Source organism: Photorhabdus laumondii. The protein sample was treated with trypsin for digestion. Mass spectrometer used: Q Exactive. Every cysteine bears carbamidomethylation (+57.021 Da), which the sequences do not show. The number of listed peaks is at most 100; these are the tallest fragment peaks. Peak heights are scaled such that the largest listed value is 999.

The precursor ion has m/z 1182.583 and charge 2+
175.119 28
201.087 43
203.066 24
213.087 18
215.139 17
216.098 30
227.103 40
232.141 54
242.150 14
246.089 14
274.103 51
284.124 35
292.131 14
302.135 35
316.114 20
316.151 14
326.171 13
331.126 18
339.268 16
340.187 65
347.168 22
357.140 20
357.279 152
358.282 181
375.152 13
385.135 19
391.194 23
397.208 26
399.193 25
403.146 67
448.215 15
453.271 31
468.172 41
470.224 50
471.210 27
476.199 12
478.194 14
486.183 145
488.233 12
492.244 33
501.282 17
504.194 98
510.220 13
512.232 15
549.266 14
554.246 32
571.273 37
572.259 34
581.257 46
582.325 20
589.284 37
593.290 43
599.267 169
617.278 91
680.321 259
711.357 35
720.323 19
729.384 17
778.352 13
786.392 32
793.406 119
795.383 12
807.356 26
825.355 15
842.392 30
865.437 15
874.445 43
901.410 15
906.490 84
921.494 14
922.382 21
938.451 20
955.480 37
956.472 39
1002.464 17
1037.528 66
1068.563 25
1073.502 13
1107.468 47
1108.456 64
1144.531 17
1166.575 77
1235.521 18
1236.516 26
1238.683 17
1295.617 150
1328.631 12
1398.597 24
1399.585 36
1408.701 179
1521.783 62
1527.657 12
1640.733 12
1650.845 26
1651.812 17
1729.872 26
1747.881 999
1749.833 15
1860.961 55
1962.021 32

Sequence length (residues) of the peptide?
The peptide is 21 residues long.

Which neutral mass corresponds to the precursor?
The neutral mass is 2363.151 Da, from (m/z − 1.00728) × 2.

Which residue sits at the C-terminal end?
It is arginine (R).

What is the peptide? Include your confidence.
1. SDAETLPEIIEEMLISTTSER, probability 0.99

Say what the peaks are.
y1	175.119
y3	391.194
y4	492.244
y5	593.290
y6	680.321
y7	793.406
y8	906.490
y9	1037.528
y10	1166.575
y11	1295.617
y12	1408.701
y13	1521.783
y15	1747.881
y15++	874.445
y16	1860.961
y17	1962.021
b2	203.066
b3	274.103
b4	403.146
b5	504.194
b6	617.278
y15-H2O	1729.872
y15-H2O++	865.437
b4-H2O	385.135
b5-H2O	486.183
b6-H2O	599.267
b9-H2O	938.451
a4	375.152
a5	476.199
a6	589.284
int(AE)	201.087
int(TL)	215.139
int(PE)	227.103
int(AET-H2O)	284.124
int(AET)	302.135
int(DAE)	316.114
int(LPE)	340.187
int(LPEI)	453.271
int(PEIIEE)	711.357

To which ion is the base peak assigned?
m/z 1747.881 corresponds to y15, i.e. the last 15 residues (PEIIEEMLISTTSER), charge 1+.

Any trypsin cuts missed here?
None were missed.